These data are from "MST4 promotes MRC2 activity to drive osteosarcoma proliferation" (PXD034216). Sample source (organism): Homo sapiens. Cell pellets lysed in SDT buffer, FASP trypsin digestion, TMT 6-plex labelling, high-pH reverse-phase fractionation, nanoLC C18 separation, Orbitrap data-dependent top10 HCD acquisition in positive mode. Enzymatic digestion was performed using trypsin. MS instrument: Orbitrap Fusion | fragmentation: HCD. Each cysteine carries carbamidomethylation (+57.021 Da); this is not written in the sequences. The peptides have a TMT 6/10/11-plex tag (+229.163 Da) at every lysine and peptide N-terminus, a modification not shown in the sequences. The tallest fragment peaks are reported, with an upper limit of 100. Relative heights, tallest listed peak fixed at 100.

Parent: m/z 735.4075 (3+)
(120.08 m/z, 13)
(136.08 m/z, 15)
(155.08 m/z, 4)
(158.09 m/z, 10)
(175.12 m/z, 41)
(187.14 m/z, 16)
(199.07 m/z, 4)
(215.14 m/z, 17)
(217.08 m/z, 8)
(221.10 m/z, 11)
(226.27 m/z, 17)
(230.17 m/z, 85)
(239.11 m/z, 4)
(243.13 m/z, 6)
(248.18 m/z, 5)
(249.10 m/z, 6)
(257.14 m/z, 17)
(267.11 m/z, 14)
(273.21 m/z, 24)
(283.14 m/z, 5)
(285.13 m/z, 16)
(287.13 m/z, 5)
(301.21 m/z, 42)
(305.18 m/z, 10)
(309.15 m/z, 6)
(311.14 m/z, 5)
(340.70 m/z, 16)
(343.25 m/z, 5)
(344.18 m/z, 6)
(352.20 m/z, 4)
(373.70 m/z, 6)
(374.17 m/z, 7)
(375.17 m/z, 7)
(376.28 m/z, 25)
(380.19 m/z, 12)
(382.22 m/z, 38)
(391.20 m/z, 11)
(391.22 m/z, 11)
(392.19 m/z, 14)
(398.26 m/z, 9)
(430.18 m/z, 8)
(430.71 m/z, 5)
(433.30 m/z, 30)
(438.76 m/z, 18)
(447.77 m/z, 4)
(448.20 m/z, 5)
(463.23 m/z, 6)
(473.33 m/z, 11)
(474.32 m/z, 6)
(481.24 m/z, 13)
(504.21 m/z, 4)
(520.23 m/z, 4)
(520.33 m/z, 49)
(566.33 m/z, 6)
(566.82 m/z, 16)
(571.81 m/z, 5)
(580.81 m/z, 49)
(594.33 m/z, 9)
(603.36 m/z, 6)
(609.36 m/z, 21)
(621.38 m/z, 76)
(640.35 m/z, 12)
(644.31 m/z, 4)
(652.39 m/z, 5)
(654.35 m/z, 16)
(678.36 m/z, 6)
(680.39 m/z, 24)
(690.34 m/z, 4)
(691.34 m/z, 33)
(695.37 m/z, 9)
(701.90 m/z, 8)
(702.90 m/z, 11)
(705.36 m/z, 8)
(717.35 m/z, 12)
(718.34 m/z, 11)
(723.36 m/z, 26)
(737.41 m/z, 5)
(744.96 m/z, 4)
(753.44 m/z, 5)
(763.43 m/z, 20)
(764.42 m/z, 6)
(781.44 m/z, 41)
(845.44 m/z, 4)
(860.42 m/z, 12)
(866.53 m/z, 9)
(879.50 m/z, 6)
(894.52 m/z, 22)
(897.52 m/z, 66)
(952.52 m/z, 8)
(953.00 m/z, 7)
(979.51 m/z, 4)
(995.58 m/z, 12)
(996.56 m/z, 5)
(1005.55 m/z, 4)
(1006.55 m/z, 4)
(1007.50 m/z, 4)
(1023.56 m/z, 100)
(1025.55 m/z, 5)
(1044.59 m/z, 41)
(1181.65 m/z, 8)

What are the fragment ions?
y_1 +K at 376.28; y_2 +G at 433.30; y_3 +S at 520.33; y_4 +T at 621.38; y_6 +YL at 897.52; y_7 +F at 1044.59; y_8 +H at 1181.65; y_15^2 at 952.52; b_1 +A at 301.21; b_2 +P at 398.26; b_4 +PN at 609.36; b_5 +A at 680.39; b_6 +T at 781.44; b_7 +L at 894.52; b_8 +E at 1023.56; b_9^2 +H at 580.81; b_10^2 +F at 654.35; y_6-H2O at 879.50; b_6-H2O at 763.43; b_6-NH3 at 764.42; b_8-H2O at 1005.55; b_9-H2O^2 at 571.81; a_1 at 273.21; a_6 at 753.44; a_7 at 866.53; int. TL-CO at 187.14; int. TL at 215.14; int. EH-CO at 239.11; int. LE at 243.13; int. EH-H2O at 249.10; int. HF-CO at 257.14; int. EH at 267.11; int. FY-CO at 283.14; int. HF at 285.13; int. NAT at 287.13; int. PPN at 309.15; int. FY at 311.14; int. TLE at 344.18; int. LEH at 380.19; int. HFY at 448.20; int. TLEH at 481.24; int. PPNATL at 594.33; imm. F at 120.08; imm. Y at 136.08; cleaved tag at 230.17; b_8-H2O iso1 at 1006.55

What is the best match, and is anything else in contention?
APPNATLEHFYLTSGK (very strong, 99%)